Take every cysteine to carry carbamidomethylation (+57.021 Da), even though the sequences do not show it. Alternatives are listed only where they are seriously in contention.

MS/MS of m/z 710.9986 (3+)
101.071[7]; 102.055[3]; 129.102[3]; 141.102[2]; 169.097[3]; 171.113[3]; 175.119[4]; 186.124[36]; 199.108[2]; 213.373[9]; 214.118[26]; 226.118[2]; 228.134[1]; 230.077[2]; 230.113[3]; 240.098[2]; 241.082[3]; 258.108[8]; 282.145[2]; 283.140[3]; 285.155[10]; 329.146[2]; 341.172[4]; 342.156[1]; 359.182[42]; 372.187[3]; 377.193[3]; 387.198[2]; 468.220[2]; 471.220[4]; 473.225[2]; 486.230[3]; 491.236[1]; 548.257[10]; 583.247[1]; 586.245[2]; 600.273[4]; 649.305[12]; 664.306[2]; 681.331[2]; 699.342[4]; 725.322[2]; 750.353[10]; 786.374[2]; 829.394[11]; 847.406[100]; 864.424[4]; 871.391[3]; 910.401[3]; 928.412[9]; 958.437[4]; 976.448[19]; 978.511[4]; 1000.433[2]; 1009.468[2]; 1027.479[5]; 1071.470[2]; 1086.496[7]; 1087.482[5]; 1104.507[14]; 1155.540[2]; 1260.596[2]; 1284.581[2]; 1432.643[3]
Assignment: NVASGGGGVGDGVQEPTTGNW(ox)R
Certainty: 0.90
Chemical formula: C87H135N29O34; Monoisotopic mass: 2129.9726 Da; Bonds covered: 17 of 21; Source protein: Dynamin-1-like protein (DNM1L, O00429); Residues: 569-590; Stretches of unproven order: N1-V2, G10-D11
Ion assignments:
- 101.071: immonium Q
- 102.055: immonium E
- 171.113: internal VA
- 175.119: y1
- 186.124: a2
- 199.108: internal PT
- 214.118: b2
- 228.134: internal VQ
- 230.077: internal GDG
- 230.113: internal QE-28
- 240.098: internal QE-18
- 258.108: internal QE
- 285.155: b3
- 329.146: internal GVGD
- 359.182: y2-18
- 372.187: b4
- 377.193: y2
- 468.220: b6-18
- 471.220: internal PTTGN
- 473.225: y3-18
- 486.230: b6
- 491.236: y3
- 548.257: y4
- 583.247: b8-17
- 600.273: b8
- 649.305: y5
- 681.331: b9-18
- 699.342: b9
- 750.353: y6
- 829.394: y7-18
- 847.406: y7
- 871.391: b11
- 910.401: b12-18
- 928.412: b12
- 958.437: y8-18
- 976.448: y8
- 1009.468: b13-18
- 1027.479: b13
- 1086.496: y9-18
- 1087.482: y9-17
- 1104.507: y9
- 1155.540: b14
- 1260.596: y11
- 1284.581: b15
- 1432.643: y13

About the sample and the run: Species: Homo sapiens. Recorded for this sample: strain: HEK293; material: cell lysate pull-down (bound fraction); extract: nanotrap immunoprecipitation. Proteolysis was carried out with trypsin. Mass spectrometer used: Q Exactive HF. Fragment peaks have been charge-reduced to 1+ wherever their charge could be determined.